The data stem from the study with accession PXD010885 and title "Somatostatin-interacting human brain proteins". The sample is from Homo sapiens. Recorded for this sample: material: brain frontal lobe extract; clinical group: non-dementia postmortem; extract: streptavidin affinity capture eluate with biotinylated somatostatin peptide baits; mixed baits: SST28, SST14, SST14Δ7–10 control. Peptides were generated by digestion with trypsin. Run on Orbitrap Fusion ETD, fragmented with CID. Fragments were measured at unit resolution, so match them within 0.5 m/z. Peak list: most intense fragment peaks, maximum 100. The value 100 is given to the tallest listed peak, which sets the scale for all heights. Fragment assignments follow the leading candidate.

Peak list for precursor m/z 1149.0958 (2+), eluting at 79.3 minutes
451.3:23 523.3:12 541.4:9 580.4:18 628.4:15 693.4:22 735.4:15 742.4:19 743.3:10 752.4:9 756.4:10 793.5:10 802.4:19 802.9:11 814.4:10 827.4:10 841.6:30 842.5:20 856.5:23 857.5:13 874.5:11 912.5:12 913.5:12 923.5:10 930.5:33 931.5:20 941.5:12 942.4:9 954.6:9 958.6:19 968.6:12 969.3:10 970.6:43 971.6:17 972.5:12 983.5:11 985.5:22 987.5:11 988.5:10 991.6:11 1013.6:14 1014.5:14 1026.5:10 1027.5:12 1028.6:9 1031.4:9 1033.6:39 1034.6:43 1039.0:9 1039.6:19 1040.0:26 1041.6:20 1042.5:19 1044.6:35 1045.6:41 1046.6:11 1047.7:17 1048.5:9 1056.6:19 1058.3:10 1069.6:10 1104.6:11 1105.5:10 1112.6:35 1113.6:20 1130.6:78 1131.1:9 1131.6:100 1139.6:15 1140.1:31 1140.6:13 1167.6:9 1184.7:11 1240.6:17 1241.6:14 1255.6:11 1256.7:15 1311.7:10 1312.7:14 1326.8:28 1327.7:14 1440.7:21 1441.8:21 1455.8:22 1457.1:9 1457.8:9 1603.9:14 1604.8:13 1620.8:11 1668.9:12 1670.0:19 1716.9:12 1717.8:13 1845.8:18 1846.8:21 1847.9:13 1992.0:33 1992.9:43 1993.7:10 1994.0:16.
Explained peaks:
mz,ion
451.3,y1
580.4,y2
628.4,b3
693.4,y3
814.4,a5
856.5,y4
857.5,y4+i
954.6,b6-NH3
968.6,y14(2+) or y5-NH3
985.5,y5
1039.6,y6-NH3
1056.6,y6
1140.1,precursor-H2O(2+)
1184.7,y7
1255.6,y8
1312.7,b10
1326.8,y9
1327.7,y9+i
1455.8,y10
1670.0,y12
Match: [+304.2054]-GHEN[+0.9840]VEAAQAEYIEK[+304.2054] [0.55]; [+304.2054]-GHENVEAAQAEYIEK[+304.2054] with an M+1 precursor [0.40]
The 1 Da shift has two readings: isotope or deamidation.
Observed mass: 2296.177 Da